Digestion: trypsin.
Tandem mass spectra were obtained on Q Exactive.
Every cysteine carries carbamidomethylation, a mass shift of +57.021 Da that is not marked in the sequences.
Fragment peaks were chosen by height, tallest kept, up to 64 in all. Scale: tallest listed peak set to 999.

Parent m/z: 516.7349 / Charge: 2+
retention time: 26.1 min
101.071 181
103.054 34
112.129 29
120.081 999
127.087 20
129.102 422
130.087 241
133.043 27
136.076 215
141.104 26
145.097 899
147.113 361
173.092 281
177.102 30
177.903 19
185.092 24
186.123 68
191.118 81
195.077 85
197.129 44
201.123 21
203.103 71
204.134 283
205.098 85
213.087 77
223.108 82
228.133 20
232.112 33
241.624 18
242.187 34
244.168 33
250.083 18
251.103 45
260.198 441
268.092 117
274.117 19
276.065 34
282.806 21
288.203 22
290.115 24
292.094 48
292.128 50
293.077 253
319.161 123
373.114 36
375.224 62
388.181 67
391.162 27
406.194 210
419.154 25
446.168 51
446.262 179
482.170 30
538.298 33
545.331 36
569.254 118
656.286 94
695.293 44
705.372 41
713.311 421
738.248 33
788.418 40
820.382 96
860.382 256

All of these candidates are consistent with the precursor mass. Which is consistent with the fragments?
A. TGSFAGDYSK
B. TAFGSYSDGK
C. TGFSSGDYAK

Choice B, TAFGSYSDGK. Ion matches (b and y): 2 for A, 9 for B and 1 for C.

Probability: 99%
Peak identities:
immonium F: 120.081
a2: 145.097
y1-H2O: 129.102
y7: 713.311
y1: 147.113
y2: 204.134
b2: 173.092
y8: 860.382
y1-NH3: 130.087
immonium Y: 136.076
y4: 406.194
y3: 319.161
y5: 569.254
y6: 656.286
int. FG: 205.098
int. SY-CO: 223.108
y2-H2O: 186.123
y4-H2O: 388.181
int. FGS: 292.128
int. SY: 251.103
int. FG-CO: 177.102
int. FGS-H2O: 274.117